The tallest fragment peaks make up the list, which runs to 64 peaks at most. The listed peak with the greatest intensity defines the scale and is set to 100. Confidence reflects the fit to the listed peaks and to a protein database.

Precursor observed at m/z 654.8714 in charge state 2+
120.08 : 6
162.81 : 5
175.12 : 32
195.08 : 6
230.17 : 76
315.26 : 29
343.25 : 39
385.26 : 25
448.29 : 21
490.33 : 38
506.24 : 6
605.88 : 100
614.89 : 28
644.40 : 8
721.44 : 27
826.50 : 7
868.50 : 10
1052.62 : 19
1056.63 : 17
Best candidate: (+229.16)-IFPGLS(+79.97)PLR 0.99
Modifications: a TMT 6/10/11-plex tag on the N-terminus and phosphorylation on S6
Elemental formula: C56[13C]4H99N13[15N]O16P
Theoretical neutral mass: 1307.7206 Da
Matched intensity: 80%
Bond coverage: 5 of 8
Source protein: F-actin-uncapping protein LRRC16A (Carmil1, Q6EDY6)
Position in protein: 117-125
Taxon: Mus musculus
Precursor neutral mass: 1307.728 Da
Identified fragments:
| m/z | ion |
|---|---|
| 120.08 | Imm-F |
| 175.12 | y1 |
| 230.17 | intact tag |
| 315.26 | a1 |
| 343.25 | b1 |
| 385.26 | y3 |
| 490.33 | b2 |
| 605.88 | prec-H3PO4^2 |
| 644.40 | b4 |
| 721.44 | y7-H3PO4 |
| 826.50 | b6-H3PO4 |
| 868.50 | y8-H3PO4 |

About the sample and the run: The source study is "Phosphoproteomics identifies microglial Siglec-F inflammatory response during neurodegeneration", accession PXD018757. The sample derives from Mus musculus. The sample was digested using trypsin. For these spectra the fragmentation method was HCD.